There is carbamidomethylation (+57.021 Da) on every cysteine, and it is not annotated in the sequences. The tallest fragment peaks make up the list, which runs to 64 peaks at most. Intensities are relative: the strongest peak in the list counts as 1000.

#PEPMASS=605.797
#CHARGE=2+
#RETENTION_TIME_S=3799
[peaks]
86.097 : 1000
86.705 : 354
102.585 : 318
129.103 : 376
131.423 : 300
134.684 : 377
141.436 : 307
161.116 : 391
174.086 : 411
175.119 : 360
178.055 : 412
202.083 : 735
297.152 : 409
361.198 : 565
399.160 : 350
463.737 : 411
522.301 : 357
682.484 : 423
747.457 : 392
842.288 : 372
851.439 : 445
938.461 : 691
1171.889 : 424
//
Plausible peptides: {"NSASSNQSFIR": 0.99}
Calculated mass: 1209.5738 Da
Matched intensity: 39%
Bond coverage: 5 of 10
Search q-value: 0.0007
Taxon: Saccharomyces cerevisiae
Measured neutral mass: 1209.579 Da
Residues whose order the peaks leave open: N1-S2, S5-Q7, S8-I10
Assigned peaks: [(86.097, "imm(L/I)"), (174.086, "a2"), (175.119, "y1"), (202.083, "b2"), (522.301, "y4"), (851.439, "y7"), (938.461, "y8")]

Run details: Sample source (organism): Saccharomyces cerevisiae. Experimental condition: treatment: anti-FLAG pull-down (bait Xrn1-FLAG); extract: SDS-PAGE in-gel tryptic digest. The peptides result from digestion with trypsin. Fragment spectra were generated by HCD and measured on Q Exactive.